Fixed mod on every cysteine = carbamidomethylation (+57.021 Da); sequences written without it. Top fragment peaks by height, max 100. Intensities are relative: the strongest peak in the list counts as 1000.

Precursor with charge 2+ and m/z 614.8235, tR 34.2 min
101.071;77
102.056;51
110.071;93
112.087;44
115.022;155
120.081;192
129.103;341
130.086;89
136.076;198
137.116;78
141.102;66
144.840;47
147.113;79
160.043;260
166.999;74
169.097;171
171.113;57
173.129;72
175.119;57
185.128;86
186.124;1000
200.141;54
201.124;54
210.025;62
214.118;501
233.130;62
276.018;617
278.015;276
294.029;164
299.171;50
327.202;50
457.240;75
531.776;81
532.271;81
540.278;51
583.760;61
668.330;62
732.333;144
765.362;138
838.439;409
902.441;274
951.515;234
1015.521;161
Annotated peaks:
y1 +R(+10): 185.128
y2 +N: 299.171
y4 +GT: 457.240
y6 +QM(ox): 732.333
y8 +GL: 902.441
y9 +I: 1015.521
b2 +NV: 214.118
b3 +I: 327.202
y5-CH4SO: 540.278
y8-CH4SO: 838.439
a2: 186.124
Imm-Q: 101.071
Candidate sequences:
1. NVIGLQM(ox)GTNR(+10)	0.99
Modified residues: oxidation on M7 and a heavy SILAC label on R11 | Backbone bonds with an ion: 6 of 10 | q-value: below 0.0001 | Observed mass: 1227.632 Da | Residues whose order the peaks leave open: N1-V2, G4-L5, Q6-M7, G8-T9

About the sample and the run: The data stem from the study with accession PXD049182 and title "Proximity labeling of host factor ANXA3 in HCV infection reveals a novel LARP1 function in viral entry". Sample details: organism: Homo sapiens; hepatitis C virus; strain: Huh7.5; material: cell lysate streptavidin pull-down; extract: biotinylated proteins, streptavidin enrichment, in-gel trypsin digest. Protein cleavage by trypsin. Acquisition: HCD on Q Exactive.